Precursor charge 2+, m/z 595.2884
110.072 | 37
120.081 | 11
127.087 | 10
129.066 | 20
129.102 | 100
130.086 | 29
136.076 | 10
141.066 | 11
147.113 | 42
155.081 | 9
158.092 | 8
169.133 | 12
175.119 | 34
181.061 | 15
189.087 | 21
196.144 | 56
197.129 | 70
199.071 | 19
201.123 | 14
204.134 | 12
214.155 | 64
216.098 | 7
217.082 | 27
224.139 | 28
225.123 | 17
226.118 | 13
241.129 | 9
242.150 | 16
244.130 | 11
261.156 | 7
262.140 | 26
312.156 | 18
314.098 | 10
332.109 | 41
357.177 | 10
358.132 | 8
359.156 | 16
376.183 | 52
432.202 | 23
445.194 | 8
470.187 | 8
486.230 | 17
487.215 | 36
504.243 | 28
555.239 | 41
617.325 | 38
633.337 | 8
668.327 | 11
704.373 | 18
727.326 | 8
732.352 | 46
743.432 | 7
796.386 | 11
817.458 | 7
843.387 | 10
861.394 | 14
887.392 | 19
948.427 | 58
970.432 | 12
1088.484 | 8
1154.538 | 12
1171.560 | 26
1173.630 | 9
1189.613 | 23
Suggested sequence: QLSEDIQNDK [very high]
Mods: none; Formula: C48H80N14O21; Precursor error: +0.0 ppm; Explained intensity: 62%; Precursor neutral mass: 1188.562 Da; Order taken from the database: Q1-L2
Identified fragments:
- y1-H2O, 129.102
- y1-NH3, 130.086
- y1, 147.113
- int(SE-CO), 189.087
- int(SE-H2O), 199.071
- int(LS), 201.123
- a2, 214.155
- int(SE), 217.082
- b2-H2O, 224.139
- b2-NH3, 225.123
- b2, 242.150
- y2-H2O, 244.130
- y2, 262.140
- b3-NH3, 312.156
- int(SED-H2O), 314.098
- int(SED), 332.109
- int(DIQ), 357.177
- y3-NH3, 359.156
- y3, 376.183
- int(LSED), 445.194
- y4-H2O, 486.230
- y4-NH3, 487.215
- y4, 504.243
- b5-H2O, 555.239
- y5, 617.325
- b6-H2O, 668.327
- y6, 732.352
- b7-H2O, 796.386
- y7-H2O, 843.387
- y7, 861.394
- y8, 948.427

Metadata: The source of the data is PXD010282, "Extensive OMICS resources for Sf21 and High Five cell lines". Organisms in this study: Spodoptera frugiperda and Trichoplusia ni. Sample details: strain: Sf21; material: cells; extract: tryptic peptides, high pH reversed-phase prefractionated; method: MaxQuant Andromeda peak list, HCD FTMS. Cleaved with trypsin. Fragment peaks have been charge-reduced to 1+ wherever their charge could be determined.